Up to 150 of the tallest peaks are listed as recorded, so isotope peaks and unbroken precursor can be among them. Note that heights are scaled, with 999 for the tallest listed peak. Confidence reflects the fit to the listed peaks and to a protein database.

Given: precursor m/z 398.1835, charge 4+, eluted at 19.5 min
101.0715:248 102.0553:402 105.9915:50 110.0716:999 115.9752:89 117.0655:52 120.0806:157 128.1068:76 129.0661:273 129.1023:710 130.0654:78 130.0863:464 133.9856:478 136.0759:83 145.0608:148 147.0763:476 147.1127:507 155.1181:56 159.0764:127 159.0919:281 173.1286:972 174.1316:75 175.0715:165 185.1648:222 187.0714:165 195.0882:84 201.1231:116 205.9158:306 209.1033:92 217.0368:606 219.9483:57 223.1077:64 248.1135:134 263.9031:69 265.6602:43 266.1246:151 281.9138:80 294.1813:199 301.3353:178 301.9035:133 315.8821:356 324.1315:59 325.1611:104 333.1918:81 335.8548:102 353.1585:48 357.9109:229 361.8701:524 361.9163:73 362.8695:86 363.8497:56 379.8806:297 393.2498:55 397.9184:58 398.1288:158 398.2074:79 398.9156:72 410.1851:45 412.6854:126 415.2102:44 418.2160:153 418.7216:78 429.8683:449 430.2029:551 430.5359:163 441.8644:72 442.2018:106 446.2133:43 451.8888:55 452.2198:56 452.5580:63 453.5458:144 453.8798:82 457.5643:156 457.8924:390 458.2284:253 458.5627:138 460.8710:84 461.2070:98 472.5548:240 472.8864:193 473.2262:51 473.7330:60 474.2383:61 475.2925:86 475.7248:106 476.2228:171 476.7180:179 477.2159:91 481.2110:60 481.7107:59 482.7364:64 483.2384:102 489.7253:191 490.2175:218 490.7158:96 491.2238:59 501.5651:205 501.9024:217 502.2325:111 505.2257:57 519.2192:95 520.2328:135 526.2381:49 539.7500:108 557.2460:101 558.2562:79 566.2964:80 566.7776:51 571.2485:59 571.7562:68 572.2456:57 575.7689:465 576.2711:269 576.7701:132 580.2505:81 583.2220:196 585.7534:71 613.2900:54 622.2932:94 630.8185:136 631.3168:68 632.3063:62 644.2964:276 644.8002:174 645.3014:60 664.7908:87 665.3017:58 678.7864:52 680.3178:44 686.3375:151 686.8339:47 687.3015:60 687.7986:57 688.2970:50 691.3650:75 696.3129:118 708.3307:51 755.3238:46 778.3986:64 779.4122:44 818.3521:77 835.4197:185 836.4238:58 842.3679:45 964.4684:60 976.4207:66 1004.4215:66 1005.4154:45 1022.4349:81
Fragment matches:
ion	m/z
y1	147.1127
y2	333.1918
y5	691.3650
y6	778.3986
y7	835.4197
y7++	418.2160
y8	964.4684
y8++	482.7364
y10++	575.7689
y11++	644.2964
y11+++	429.8683
y12+++	453.5458
y13++	708.3307
y13+++	472.5548
y14+++	501.5651
b2	175.0715
y1-H2O	129.1023
y1-NH3	130.0863
y8-H2O++	473.7330
a2	147.0763
GAH internal	266.1246
HGE internal	324.1315
SGAH internal	353.1585
immonium E	102.0553
immonium H	110.0716
immonium W	159.0919
y7++ isotope	418.7216
y11+++ isotope	430.2029
y11+++ 2nd isotope	430.5359
y12+++ isotope	453.8798
y13+++ isotope	472.8864
y8-H2O++ isotope	474.2383
y14+++ isotope	501.9024
y14+++ 2nd isotope	502.2325
y10++ isotope	576.2711
y10++ 2nd isotope	576.7701
y11++ isotope	644.8002
y11++ 2nd isotope	645.3014
y7 isotope	836.4238
Possible peptides: {"SSGAHGEEGSARMWK": "99%"}
Theoretical neutral mass: 1588.7052 Da
Precursor error: -0.2 ppm
Precursor neutral mass: 1588.705 Da
Cleavage: one end was not made by the enzyme

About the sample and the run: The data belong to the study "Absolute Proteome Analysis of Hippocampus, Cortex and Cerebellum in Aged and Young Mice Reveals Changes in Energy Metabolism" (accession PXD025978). organism=Mus musculus. Sample details: strain: C57BL/10J; extract: SDS lysate, MED FASP LysC and trypsin digest. Digestion protease: trypsin. Spectra from Q Exactive HF, fragmentation method HCD.